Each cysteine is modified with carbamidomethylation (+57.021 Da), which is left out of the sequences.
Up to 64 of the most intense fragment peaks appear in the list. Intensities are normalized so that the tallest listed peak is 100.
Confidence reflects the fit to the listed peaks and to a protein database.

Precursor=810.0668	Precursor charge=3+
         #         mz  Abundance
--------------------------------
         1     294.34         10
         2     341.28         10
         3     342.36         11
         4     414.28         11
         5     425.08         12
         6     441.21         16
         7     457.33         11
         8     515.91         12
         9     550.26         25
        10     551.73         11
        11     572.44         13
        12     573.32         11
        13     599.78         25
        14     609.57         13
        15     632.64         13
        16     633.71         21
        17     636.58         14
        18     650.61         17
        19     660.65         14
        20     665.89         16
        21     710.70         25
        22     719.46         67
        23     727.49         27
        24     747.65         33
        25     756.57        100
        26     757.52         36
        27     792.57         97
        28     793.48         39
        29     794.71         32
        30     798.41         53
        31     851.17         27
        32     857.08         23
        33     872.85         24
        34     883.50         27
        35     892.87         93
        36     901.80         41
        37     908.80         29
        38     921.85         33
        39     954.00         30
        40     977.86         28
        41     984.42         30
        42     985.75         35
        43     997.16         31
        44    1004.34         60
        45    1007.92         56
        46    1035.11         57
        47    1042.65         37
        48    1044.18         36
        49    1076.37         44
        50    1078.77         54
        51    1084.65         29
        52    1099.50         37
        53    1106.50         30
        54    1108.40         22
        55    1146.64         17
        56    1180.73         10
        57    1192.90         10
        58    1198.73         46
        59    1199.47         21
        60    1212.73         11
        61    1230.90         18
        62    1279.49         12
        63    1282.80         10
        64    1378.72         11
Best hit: GGVGADGITGDGAGIMTEIPFAFFK [90%]
PTMs: none; Formula: C110H166N26O34S; Theoretical neutral mass: 2427.1780 Da; Error: +0.2 ppm; Intensity explained: 26%; Backbone bonds with an ion: 10 of 24; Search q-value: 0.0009; Source protein: Glutamate synthase, large subunit (gltB, A0A0H3KEH4); Order taken from the database: G1-V3, G4-A5, G7-I8, G10-I15, T17-I19, P20-A22, F24-K25
Assignments: 756.57 (y6+); 1198.73 (b15+); 901.80 (y17++); 1099.50 (y9+); 1044.18 (y20++); 757.52 (y6+ M+1); 985.75 (b22-H2O++); 851.17 (y16++); 599.78 (b15++); 1108.40 (y22++); 1230.90 (y10+); 441.21 (y3+); 342.36 (b5+); 1212.73 (y10-H2O+); 457.33 (b6+); 1180.73 (b15-H2O+); 294.34 (y2+)

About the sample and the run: Derived from Staphylococcus aureus subsp. aureus str. Newman. Sample details: strain: Newman; material: cells; medium: chemically defined medium without methionine; treatment: methionine addition after methionine deprivation; dose: 10 mM methionine. Digestion of the proteins employed trypsin. Low-resolution MS/MS; allow 0.5 m/z on fragment masses.